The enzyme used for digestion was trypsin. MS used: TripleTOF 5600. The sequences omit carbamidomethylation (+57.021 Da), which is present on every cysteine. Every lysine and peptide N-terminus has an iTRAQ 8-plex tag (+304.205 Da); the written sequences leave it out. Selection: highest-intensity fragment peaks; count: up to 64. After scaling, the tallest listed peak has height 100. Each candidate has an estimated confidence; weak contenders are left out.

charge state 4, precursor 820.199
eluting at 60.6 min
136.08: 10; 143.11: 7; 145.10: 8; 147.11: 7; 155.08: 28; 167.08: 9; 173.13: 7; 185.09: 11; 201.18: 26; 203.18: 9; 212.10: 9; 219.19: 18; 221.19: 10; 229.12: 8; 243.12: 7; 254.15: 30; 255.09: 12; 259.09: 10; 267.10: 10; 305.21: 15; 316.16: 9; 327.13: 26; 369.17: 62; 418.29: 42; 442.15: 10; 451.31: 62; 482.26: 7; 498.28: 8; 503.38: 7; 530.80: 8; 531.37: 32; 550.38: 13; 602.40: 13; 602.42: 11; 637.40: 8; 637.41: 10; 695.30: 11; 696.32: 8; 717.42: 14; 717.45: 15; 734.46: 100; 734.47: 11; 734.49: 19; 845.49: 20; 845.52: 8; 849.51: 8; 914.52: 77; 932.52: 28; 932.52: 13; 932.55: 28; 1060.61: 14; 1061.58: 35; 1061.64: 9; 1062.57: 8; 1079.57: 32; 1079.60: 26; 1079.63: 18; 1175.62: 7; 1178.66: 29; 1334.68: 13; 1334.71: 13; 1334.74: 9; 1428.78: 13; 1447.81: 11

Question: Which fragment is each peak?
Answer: 451.31 (y1), 550.38 (y2), 637.41 (y3), 734.47 (y4), 849.51 (y5), 482.26 (y6++), 1060.61 (y7), 530.80 (y7++), 1175.62 (y8), 1428.78 (y11), 418.29 (b1), 531.37 (b2), 602.42 (b3), 717.45 (b4), 845.49 (b5), 932.52 (b6), 1079.60 (b7), 1178.66 (b8), 914.52 (b6-H2O), 1061.58 (b7-H2O), 1062.57 (b7-NH3), 1334.74 (b10-H2O), 1447.81 (b11-H2O), 503.38 (a2), 155.08 (internal PG), 185.09 (internal PS), 212.10 (internal PN), 254.15 (internal PGV), 369.17 (internal PGVD), 442.15 (internal DPND), 305.21 (tag ion)

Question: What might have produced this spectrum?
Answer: LLADQSFVSSILASLPGVDPNDPSVK (prob. 99%)

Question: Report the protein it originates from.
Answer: 26S proteasome non-ATPase regulatory subunit 4 homolog (Ahy_A01g003961, A0A445EUE2), residues 353 to 378.